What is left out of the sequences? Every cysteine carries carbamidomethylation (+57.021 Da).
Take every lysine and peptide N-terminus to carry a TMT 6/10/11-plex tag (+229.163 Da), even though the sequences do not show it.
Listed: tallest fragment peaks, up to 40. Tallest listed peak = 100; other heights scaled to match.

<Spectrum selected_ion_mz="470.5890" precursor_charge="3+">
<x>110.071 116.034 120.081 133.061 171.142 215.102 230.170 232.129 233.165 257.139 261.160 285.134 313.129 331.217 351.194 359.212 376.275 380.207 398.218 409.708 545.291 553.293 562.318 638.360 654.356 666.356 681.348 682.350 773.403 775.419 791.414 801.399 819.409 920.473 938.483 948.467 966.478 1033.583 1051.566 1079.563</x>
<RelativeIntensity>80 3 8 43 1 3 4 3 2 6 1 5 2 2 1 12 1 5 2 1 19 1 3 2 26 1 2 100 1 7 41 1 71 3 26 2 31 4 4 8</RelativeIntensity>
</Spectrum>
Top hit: EWHHFLVVN - 99%
Molecular formula: C65[13C]4H97N16[15N]O15 | Calculated monoisotopic mass: 1408.7455 Da | Share of listed intensity explained: 93% | Bond coverage: 8 of 8 | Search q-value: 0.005 | Specificity: one end was not made by the enzyme
Matched peaks:
mz,ion
110.071,H immonium
116.034,y1-NH3
120.081,F immonium
133.061,y1
215.102,y2-NH3
230.170,cleaved tag
232.129,y2
233.165,int FL-CO
257.139,int HF-CO
261.160,int FL
285.134,int HF
331.217,a1
359.212,b1
398.218,int HFL
545.291,b2
654.356,a3
682.350,b3
791.414,a4
801.399,b4-H2O
819.409,b4
938.483,a5
948.467,b5-H2O
966.478,b5
1051.566,a6
1079.563,b6

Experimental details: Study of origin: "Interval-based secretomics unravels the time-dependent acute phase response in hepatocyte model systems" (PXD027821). The sample is from Homo sapiens. Conditions of this sample: material: secretome (cell culture supernatant). The proteins had been digested by trypsin. MS used: Q Exactive.